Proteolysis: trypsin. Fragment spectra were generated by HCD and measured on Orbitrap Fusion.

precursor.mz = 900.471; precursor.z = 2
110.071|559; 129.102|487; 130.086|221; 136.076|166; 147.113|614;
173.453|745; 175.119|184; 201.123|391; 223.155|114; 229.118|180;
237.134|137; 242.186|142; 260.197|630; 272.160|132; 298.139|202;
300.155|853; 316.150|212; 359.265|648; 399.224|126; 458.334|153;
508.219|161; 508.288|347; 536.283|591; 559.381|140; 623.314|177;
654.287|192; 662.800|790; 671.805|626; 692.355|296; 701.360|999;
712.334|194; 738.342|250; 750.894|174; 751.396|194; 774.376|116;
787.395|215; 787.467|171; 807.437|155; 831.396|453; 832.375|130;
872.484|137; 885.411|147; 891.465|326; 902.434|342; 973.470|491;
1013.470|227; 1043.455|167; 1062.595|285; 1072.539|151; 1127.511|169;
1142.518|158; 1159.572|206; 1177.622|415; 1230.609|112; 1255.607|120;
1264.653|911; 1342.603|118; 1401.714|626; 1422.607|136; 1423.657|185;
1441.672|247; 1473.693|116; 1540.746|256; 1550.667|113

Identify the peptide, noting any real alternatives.
ADIVHSDFQNNTVVLK, 99%

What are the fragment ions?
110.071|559 Imm-H; 129.102|487 y1-H2O; 130.086|221 y1-NH3; 136.076|166 unassigned; 147.113|614 y1;
173.453|745 unassigned; 175.119|184 unassigned; 201.123|391 internal-TV; 223.155|114 unassigned; 229.118|180 internal-DI;
237.134|137 internal-VH; 242.186|142 y2-H2O; 260.197|630 y2; 272.160|132 a3; 298.139|202 unassigned;
300.155|853 b3; 316.150|212 unassigned; 359.265|648 y3; 399.224|126 b4; 458.334|153 y4;
508.219|161 unassigned; 508.288|347 a5; 536.283|591 b5; 559.381|140 y5; 623.314|177 b6;
654.287|192 unassigned; 662.800|790 b12-H2O^2+; 671.805|626 b12^2+; 692.355|296 y12-H2O^2+; 701.360|999 y12^2+;
712.334|194 b13-H2O^2+; 738.342|250 b7; 750.894|174 y13^2+; 751.396|194 y13^2+ iso1; 774.376|116 unassigned;
787.395|215 unassigned; 787.467|171 y7; 807.437|155 y14^2+; 831.396|453 unassigned; 832.375|130 unassigned;
872.484|137 unassigned; 885.411|147 b8; 891.465|326 p-H2O^2+; 902.434|342 unassigned; 973.470|491 unassigned;
1013.470|227 b9; 1043.455|167 unassigned; 1062.595|285 y9; 1072.539|151 unassigned; 1127.511|169 b10;
1142.518|158 unassigned; 1159.572|206 unassigned; 1177.622|415 y10; 1230.609|112 unassigned; 1255.607|120 unassigned;
1264.653|911 y11; 1342.603|118 b12; 1401.714|626 y12; 1422.607|136 unassigned; 1423.657|185 b13-H2O;
1441.672|247 b13; 1473.693|116 unassigned; 1540.746|256 b14; 1550.667|113 unassigned

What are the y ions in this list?
y1, y2, y3, y4, y5, y7, y9, y10, y11, y12, y13 and y14.

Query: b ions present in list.
b3, b4, b5, b6, b7, b8, b9, b10, b12, b13 and b14.